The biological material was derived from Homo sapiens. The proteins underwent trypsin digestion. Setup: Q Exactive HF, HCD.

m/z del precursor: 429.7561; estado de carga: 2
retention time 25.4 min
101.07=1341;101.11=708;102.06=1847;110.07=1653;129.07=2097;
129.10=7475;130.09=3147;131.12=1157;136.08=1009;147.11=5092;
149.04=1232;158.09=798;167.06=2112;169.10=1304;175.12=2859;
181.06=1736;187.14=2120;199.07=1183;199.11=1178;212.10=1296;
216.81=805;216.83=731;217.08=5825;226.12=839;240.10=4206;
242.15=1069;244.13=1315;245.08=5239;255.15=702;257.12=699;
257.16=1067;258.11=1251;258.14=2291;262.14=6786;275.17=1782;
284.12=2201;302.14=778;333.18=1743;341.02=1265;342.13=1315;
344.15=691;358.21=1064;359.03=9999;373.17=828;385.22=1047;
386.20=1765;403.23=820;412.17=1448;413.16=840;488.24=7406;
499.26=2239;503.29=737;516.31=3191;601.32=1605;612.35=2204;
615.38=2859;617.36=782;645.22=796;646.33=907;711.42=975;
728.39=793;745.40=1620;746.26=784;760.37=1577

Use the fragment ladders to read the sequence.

Precursor: m/z 429.7561; charge: 2+; neutral mass: 857.498 Da.

y series from the C-terminal end, starting value H2O + H+ (19.018):
y1 147.11: +128.09 = K
y2 275.17: +128.06 = Q
y3 403.23: +128.06 = Q
y4 516.31: +113.08 = L/I
y5 617.36: +101.05 = T
Step from the last y ion to MH+: 241.14 = a gap consistent with L/I + Q

The steps fix <gap 241.14>TLQQK, where a mass stands for residues that they leave open. Leu and Ile weigh the same, so both are written L.

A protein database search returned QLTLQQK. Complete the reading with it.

241.14: QL, 241.143 by calculation
The whole peptide comes to 857.497 Da, against 857.498 measured.

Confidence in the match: 0.99
Ion assignments:
y1: 147.11
y2: 275.17
y3: 403.23
y4: 516.31
y5: 617.36
b2: 242.15
y1-H2O: 129.10
y1-NH3: 130.09
y2-H2O: 257.16
y2-NH3: 258.14
y3-H2O: 385.22
y3-NH3: 386.20
a1: 101.07
Imm-K: 101.11